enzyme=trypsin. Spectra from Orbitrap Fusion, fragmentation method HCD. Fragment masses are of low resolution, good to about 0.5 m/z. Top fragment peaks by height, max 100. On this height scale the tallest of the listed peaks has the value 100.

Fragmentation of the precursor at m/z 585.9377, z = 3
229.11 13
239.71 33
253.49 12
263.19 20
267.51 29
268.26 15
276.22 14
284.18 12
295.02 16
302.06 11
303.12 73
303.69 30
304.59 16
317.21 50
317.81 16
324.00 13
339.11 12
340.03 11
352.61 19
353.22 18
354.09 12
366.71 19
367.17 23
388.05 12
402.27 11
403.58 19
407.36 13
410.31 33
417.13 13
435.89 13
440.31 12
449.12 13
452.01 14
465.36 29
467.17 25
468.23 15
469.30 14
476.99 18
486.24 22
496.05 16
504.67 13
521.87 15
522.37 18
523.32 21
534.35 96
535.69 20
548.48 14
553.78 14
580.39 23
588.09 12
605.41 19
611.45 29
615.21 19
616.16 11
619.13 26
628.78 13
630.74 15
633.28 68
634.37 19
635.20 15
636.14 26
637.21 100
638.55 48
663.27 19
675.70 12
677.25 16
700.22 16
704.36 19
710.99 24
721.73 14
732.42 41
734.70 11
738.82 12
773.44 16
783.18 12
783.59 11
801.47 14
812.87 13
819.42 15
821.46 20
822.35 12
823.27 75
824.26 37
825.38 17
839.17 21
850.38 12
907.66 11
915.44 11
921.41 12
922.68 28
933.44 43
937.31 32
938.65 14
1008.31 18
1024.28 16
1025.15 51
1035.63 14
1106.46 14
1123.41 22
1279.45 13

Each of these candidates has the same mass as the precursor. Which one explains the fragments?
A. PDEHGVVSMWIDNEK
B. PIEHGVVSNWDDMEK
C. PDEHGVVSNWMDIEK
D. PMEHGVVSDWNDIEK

(B)
Matched fragment ions of the b and y series: 11 for A, 25 for B, 9 for C and 6 for D.

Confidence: 0.99
Matched peaks: 276.22 y2, 637.21 y5, 823.27 y6, 937.31 y7, 1024.28 y8, 1123.41 y9, 1279.45 y11, 773.44 y13++, 534.35 b5, 633.28 b6, 317.21 b6++, 732.42 b7, 366.71 b7++, 819.42 b8, 410.31 b8++, 933.44 b9, 915.44 b9-H2O, 634.37 b6 isotope, 824.26 y6 isotope